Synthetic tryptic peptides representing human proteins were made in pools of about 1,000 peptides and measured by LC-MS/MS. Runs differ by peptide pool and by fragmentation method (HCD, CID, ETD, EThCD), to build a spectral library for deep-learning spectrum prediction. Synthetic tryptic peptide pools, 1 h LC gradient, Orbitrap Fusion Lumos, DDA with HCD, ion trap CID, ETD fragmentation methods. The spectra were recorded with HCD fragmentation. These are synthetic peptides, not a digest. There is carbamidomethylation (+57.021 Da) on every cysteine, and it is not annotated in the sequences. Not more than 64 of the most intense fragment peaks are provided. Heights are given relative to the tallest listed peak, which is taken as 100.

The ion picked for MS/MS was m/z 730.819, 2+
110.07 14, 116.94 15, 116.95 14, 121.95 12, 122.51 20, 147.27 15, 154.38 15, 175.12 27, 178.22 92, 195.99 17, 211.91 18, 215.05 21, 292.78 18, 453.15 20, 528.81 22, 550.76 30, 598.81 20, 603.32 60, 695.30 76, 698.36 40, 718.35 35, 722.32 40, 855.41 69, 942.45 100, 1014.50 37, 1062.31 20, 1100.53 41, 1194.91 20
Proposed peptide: ACESASHDNQSVR (prob. 99%)
Calculated mass: 1459.6110 Da | Share of listed intensity explained: 49% | Bonds covered: 7 of 12 | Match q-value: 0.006 | Observed mass: 1459.623 Da | Residues whose order the peaks leave open: C2-E3, S4-A5, N9-V12
Annotation: 175.12 y1+ | 603.32 y5+ | 718.35 y6+ | 855.41 y7+ | 942.45 y8+ | 1100.53 y10+ | 550.76 y10++ | 695.30 y12++ | 110.07 Imm-H